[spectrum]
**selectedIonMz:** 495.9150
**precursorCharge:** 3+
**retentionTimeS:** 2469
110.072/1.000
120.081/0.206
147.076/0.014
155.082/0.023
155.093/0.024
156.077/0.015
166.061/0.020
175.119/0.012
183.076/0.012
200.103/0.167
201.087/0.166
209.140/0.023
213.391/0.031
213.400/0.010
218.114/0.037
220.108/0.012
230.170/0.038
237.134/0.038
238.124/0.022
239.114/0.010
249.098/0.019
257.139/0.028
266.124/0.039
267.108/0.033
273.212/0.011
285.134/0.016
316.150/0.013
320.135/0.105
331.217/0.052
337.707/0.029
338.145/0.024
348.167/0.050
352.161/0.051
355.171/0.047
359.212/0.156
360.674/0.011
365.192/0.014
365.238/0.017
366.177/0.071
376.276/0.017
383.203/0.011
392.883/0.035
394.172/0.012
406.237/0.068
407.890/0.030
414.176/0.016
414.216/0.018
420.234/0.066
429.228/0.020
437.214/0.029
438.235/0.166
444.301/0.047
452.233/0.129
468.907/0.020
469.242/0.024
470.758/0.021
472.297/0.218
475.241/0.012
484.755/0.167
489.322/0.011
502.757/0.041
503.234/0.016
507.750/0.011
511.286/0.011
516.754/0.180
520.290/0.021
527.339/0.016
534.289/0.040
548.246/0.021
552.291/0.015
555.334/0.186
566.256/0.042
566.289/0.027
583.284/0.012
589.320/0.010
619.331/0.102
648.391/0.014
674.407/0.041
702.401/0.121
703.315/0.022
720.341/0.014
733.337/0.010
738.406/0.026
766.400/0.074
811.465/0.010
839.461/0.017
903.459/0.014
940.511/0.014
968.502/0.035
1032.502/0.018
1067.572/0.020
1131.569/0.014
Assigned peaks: 110.07 (Imm-H), 472.30 (b(2)), 120.08 (Imm-F), 555.33 (b(3)-64), 516.75 (b(6)(2+)), 200.10 (y(2)-18), 201.09 (y(2)-17), 359.21 (b(1)), 452.23 (b(5)(2+)), 702.40 (b(4)-64), 619.33 (b(3)), 766.40 (b(4)), 366.18 (int HEV), 331.22 (a(1)), 352.16 (y(6)-17(2+)), 348.17 (int HEV-18), 355.17 (y(3)), 444.30 (a(2)), 566.26 (y(5)-17), 266.12 (int HQ), 237.13 (int VH), 230.17 (tag ion), 218.11 (y(2)), 968.50 (b(6)-64), 267.11 (int HE), 437.21 (y(4)-17), 257.14 (int FH-28), 566.29 (b(7)(2+)), 738.41 (a(4)), 338.15 (y(3)-17), 209.14 (int VH-28), 703.32 (y(6)-17), 1067.57 (b(7)-64), 249.10 (int HE-18), 1032.50 (b(6)), 839.46 (b(5)-64), 285.13 (int FH), 503.23 (int HEVH), 414.18 (int FHE), 1131.57 (b(7)), 365.19 (int VHQ), 720.34 (y(6)), 903.46 (b(5)), 583.28 (y(5)), 507.75 (b(6)-18(2+)), 360.67 (y(6)(2+)), 239.11 (int HE-28)
Hits:
- [TMT6plex]-ELM[Oxidation]FHEVHQA [0.99]
Modifications: a TMT 6/10/11-plex tag on the N-terminus and oxidation on M3; Chemical formula: C63[13C]4H101N16[15N]O19S; Calculated mass: 1484.7285 Da; Bonds covered: 8 of 9; Protein: Coenzyme Q10A (COQ10A, F6UE43); Location: 241-250; Order taken from the database: Q9-A10

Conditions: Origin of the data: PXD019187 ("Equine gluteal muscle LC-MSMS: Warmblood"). The sample under study is from Equus caballus. Sample details: strain: Warmblood; material: gluteus medius muscle; mixed groups: myofibrillar myopathy and control horses in one TMT10 set; extract: RIPA buffer protein extract, tryptic peptides. Peptides were generated by digestion with trypsin. Note that the instrument was Q Exactive HF.